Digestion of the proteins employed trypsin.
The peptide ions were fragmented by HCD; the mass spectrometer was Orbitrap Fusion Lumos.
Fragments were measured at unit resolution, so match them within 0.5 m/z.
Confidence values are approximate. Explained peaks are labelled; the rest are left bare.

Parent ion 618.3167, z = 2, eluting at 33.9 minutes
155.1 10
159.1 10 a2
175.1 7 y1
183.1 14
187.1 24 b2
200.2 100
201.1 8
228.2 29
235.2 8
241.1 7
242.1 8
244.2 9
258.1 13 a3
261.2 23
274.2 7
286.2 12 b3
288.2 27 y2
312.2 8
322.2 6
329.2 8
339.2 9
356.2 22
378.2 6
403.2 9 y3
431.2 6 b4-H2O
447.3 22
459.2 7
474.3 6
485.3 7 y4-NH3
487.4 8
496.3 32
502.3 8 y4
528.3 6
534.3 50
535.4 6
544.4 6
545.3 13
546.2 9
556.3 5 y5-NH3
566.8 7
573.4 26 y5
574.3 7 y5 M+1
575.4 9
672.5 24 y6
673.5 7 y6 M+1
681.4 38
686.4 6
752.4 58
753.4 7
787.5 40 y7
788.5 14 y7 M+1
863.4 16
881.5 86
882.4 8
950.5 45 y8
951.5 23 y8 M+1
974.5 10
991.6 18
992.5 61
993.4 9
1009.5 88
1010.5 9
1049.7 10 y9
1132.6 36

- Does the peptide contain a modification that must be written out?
  No, none to report.

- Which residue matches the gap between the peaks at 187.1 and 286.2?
  Delta = 99.1; match: valine (V) (residue mass 99.1).

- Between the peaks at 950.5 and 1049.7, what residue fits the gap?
  Gap: 99.2 | Match: valine (V) | Residue mass: 99.1

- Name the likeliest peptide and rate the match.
  GEVYDVAVDLR, 99%

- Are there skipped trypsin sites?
  Missed sites: 0.

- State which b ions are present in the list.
  b2 and b3.

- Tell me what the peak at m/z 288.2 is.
  You are looking at y2 at m/z 288.2, which corresponds to the last 2 residues (LR), charge 1+.

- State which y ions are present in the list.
  y1, y2, y3, y4, y5, y6, y7, y8 and y9.